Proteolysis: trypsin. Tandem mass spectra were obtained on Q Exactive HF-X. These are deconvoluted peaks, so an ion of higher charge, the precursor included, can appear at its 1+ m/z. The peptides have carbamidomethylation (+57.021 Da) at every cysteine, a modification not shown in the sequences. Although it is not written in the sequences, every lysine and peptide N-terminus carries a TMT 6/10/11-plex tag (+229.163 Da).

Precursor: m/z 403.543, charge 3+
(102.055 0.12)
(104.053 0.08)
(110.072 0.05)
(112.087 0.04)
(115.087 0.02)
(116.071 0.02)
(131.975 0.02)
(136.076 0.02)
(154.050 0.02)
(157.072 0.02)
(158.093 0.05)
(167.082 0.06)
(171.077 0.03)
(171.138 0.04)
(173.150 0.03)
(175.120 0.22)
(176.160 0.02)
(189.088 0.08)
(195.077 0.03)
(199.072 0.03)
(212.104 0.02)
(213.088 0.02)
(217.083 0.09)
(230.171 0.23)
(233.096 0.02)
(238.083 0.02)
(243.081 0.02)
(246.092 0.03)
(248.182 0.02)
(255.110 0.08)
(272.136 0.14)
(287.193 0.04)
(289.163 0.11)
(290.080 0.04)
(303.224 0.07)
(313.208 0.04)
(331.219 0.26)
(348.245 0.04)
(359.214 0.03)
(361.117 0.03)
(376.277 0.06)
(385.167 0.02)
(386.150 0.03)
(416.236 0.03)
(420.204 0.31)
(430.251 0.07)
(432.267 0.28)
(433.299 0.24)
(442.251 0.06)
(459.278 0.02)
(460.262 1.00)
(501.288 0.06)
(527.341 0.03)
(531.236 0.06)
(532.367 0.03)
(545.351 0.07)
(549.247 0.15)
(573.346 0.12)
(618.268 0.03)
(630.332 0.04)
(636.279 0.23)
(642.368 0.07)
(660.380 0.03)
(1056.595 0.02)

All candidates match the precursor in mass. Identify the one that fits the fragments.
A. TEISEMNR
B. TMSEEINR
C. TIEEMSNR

Final answer: A, TEISEMNR.

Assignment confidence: near certain
Annotation: 175.120 [y1] | 289.163 [y2] | 420.204 [y3] | 549.247 [y4] | 636.279 [y5] | 331.219 [b1] | 460.262 [b2] | 573.346 [b3] | 660.380 [b4] | 158.093 [y1-NH3] | 272.136 [y2-NH3] | 531.236 [y4-H2O] | 618.268 [y5-H2O] | 442.251 [b2-H2O] | 642.368 [b4-H2O] | 303.224 [a1] | 432.267 [a2] | 545.351 [a3] | 189.088 [internal SE-CO] | 199.072 [internal SE-H2O] | 217.083 [internal SE] | 246.092 [internal MN] | 102.055 [imm(E)] | 104.053 [imm(M)] | 112.087 [imm(R-NH3)] | 230.171 [intact tag]